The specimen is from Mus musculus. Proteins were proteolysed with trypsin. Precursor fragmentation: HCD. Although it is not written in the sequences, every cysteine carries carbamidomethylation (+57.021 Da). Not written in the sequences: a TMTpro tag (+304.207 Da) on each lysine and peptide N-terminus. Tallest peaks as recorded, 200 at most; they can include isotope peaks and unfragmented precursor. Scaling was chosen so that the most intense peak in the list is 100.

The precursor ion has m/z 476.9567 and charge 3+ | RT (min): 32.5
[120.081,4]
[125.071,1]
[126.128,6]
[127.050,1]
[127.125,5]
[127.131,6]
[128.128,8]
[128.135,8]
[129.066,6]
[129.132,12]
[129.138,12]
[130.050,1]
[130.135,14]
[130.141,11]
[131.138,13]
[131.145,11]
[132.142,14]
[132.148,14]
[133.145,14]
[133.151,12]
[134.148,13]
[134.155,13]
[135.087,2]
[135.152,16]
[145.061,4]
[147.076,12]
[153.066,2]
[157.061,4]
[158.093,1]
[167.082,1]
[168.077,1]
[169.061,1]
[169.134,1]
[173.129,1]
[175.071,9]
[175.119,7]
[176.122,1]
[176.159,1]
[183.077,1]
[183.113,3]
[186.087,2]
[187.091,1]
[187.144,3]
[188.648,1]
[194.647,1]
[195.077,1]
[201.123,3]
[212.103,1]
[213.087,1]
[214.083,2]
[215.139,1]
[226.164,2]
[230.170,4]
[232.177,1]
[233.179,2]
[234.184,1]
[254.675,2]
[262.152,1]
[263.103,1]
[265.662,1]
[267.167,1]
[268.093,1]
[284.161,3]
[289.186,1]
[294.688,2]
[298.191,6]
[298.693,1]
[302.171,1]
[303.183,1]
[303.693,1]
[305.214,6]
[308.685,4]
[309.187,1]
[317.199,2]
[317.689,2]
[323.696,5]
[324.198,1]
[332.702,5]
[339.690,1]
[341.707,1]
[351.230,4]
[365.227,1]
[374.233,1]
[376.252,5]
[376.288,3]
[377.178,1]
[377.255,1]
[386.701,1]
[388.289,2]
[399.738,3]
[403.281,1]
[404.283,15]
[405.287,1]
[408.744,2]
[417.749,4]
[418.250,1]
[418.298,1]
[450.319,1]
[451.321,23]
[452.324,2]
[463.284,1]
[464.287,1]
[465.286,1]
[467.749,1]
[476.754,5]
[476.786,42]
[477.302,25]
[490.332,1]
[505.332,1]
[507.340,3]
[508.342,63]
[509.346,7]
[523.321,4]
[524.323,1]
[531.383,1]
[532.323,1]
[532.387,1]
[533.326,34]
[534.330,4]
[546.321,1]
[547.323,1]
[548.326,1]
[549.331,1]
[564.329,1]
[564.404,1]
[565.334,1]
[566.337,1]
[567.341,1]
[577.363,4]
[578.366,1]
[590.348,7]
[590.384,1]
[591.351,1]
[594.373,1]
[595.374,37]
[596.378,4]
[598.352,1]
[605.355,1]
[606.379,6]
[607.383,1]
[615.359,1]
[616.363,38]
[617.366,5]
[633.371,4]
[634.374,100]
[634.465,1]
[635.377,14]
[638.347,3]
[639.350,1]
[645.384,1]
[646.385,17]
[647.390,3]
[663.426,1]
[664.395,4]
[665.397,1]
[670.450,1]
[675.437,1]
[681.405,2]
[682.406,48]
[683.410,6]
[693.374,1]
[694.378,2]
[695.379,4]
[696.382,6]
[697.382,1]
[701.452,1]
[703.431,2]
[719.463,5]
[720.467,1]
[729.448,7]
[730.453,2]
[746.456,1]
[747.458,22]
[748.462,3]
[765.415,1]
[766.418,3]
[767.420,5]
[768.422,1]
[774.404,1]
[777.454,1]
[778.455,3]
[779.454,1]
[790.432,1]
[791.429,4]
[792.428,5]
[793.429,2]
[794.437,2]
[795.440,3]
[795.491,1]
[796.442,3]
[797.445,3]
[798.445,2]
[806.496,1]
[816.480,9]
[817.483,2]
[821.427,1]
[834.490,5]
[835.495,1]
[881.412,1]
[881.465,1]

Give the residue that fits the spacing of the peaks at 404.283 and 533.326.
The gap comes to 129.043. The residue that fits is glutamate (E), residue mass 129.043.

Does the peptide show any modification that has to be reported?
No modifications to list.

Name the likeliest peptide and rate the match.
1) VETISSGK: 99%

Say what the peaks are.
126.128 is reporter ion | 127.050 is int. SG-H2O | 127.125 is reporter ion | 127.131 is reporter ion | 128.128 is reporter ion | 128.135 is reporter ion | 129.132 is reporter ion | 129.138 is reporter ion | 130.135 is reporter ion | 130.141 is reporter ion | 131.138 is reporter ion | 131.145 is reporter ion | 132.142 is reporter ion | 132.148 is reporter ion | 133.145 is reporter ion | 133.151 is reporter ion | 134.148 is reporter ion | 134.155 is reporter ion | 135.152 is reporter ion | 145.061 is int. SG | 147.076 is int. SS-CO | 157.061 is int. SS-H2O | 173.129 is int. IS-CO | 175.071 is int. SS | 183.113 is int. IS-H2O | 187.144 is int. TI-CO | 201.123 is int. IS | 215.139 is int. TI | 226.164 is y1++ | 254.675 is y2++ | 284.161 is int. TIS-H2O | 289.186 is y3-H2O++ | 298.191 is y3++ | 298.693 is y3++ isotope | 302.171 is int. TIS | 305.214 is intact tag | 332.702 is y4-H2O++ | 341.707 is y4++ | 376.288 is a1 | 404.283 is b1 | 405.287 is b1 isotope | 451.321 is y1 | 452.324 is y1 isotope | 490.332 is y2-H2O | 505.332 is a2 | 508.342 is y2 | 509.346 is y2 isotope | 533.326 is b2 | 534.330 is b2 isotope | 577.363 is y3-H2O | 578.366 is y3-H2O isotope | 595.374 is y3 | 596.378 is y3 isotope | 606.379 is a3 | 607.383 is a3 isotope | 616.363 is b3-H2O | 617.366 is b3-H2O isotope | 634.374 is b3 | 635.377 is b3 isotope | 664.395 is y4-H2O | 665.397 is y4-H2O isotope | 682.406 is y4 | 683.410 is y4 isotope | 719.463 is a4 | 720.467 is a4 isotope | 729.448 is b4-H2O | 730.453 is b4-H2O isotope | 747.458 is b4 | 748.462 is b4 isotope | 795.491 is y5 | 806.496 is a5 | 816.480 is b5-H2O | 817.483 is b5-H2O isotope | 834.490 is b5 | 835.495 is b5 isotope